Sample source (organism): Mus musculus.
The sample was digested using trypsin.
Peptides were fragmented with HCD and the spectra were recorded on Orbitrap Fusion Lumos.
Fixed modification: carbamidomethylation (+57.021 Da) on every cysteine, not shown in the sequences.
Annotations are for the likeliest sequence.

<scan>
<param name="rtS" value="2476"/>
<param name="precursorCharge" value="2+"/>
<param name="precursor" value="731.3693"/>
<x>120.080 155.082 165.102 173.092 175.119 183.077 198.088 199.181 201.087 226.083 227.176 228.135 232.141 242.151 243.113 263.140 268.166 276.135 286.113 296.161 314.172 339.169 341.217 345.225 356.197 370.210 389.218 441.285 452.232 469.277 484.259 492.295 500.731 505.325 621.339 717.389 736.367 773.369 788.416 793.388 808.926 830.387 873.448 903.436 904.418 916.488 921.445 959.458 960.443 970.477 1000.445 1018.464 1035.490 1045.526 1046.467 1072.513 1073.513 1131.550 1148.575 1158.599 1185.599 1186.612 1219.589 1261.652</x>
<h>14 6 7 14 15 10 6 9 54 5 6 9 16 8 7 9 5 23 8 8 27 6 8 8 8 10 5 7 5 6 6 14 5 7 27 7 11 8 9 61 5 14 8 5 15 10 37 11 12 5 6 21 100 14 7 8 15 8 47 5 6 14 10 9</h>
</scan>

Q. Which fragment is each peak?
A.
  120.080 immonium F
  173.092 a2
  175.119 y1
  183.077 b2-H2O
  199.181 internal LL-CO
  201.087 b2
  227.176 internal LL
  228.135 internal LN
  232.141 y2
  296.161 b3-H2O
  314.172 b3
  341.217 internal LLN
  345.225 y3
  356.197 internal LNQ
  469.277 internal LLNQ
  492.295 y4
  621.339 y5
  736.367 y6
  793.388 y7
  903.436 y8-H2O
  904.418 y8-NH3
  921.445 y8
  1018.464 y9-NH3
  1035.490 y9
  1131.550 y10-NH3
  1148.575 y10
  1261.652 y11

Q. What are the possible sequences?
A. EALLNQGDEFLGR - 99%
Probably mixed in: FQILEGPPESMGR (2+), giving b2 276.135, b3 389.218, y8 830.387, y10 1072.513, y11 1185.599